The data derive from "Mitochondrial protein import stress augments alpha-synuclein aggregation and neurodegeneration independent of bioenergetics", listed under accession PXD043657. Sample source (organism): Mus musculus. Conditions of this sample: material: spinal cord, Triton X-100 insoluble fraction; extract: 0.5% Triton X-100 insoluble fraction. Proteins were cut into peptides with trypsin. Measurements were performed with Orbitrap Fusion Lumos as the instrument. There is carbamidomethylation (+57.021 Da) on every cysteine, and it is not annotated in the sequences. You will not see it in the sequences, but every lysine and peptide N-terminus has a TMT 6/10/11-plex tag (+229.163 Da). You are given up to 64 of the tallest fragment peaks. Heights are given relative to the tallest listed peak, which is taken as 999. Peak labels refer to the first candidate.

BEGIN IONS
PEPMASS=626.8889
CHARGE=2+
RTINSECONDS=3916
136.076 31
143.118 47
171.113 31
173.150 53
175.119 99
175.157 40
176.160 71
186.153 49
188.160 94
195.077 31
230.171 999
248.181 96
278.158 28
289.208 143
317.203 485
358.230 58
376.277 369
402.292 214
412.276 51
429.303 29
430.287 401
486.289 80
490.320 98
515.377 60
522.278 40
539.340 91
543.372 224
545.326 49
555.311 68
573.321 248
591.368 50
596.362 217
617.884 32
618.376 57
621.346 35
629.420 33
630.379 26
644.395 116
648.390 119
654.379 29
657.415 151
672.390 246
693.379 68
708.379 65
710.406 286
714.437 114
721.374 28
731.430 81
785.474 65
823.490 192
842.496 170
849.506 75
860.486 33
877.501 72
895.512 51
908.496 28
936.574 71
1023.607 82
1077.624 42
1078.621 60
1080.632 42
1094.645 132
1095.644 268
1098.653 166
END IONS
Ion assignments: 376.277 [y1 +K]; 539.340 [y2 +Y]; 596.362 [y3 +G]; 710.406 [y4 +N]; 823.490 [y5 +I]; 936.574 [y6 +I]; 317.203 [b1 +S]; 430.287 [b2 +I]; 543.372 [b3 +I]; 657.415 [b4 +N]; 714.437 [b5 +G]; 877.501 [b6 +Y]; 693.379 [y4-NH3]; 412.276 [b2-H2O]; 289.208 [a1]; 402.292 [a2]; 515.377 [a3]; 629.420 [a4]; 849.506 [a6]; 617.884 [precursor-H2O++]; 618.376 [precursor-NH3++]; 136.076 [immonium Y]; 230.171 [whole tag]
Peptide: SIINGYK
Estimated confidence: 0.99
Mods: only the fixed ones
Calculated mass: 1251.7593 Da
Explained intensity: 58%
Backbone bonds with an ion: 6 of 6
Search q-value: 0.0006
From protein: Large ribosomal subunit protein uL10 (Rplp0, P14869)
Residues: 240-246
Precursor neutral mass: 1251.763 Da